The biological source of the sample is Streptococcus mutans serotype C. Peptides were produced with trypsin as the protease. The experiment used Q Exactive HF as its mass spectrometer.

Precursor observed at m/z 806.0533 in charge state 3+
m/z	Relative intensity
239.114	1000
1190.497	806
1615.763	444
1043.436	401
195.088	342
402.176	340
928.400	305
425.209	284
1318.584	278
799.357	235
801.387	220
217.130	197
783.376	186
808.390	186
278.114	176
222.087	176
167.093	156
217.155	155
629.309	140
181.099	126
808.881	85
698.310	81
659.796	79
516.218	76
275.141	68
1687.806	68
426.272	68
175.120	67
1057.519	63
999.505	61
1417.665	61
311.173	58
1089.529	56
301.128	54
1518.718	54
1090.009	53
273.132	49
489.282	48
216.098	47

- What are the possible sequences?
  THYNLTAPTVKFDETTGDYSR
Confidence: 0.99
Alternatives: none close

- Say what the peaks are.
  [(175.120, "y1"), (425.209, "y3"), (698.310, "y6"), (799.357, "y7"), (928.400, "y8"), (1043.436, "y9"), (1190.497, "y10"), (1318.584, "y11"), (659.796, "y11(2+)"), (1417.665, "y12"), (1518.718, "y13"), (1615.763, "y14"), (808.390, "y14(2+)"), (1089.529, "y19(2+)"), (239.114, "b2"), (402.176, "b3"), (516.218, "b4"), (629.309, "b5"), (801.387, "b7"), (999.505, "b9"), (783.376, "b7-18"), (273.132, "int(HY-28)"), (278.114, "int(YN)"), (301.128, "int(HY)"), (426.272, "int(PTVK)")]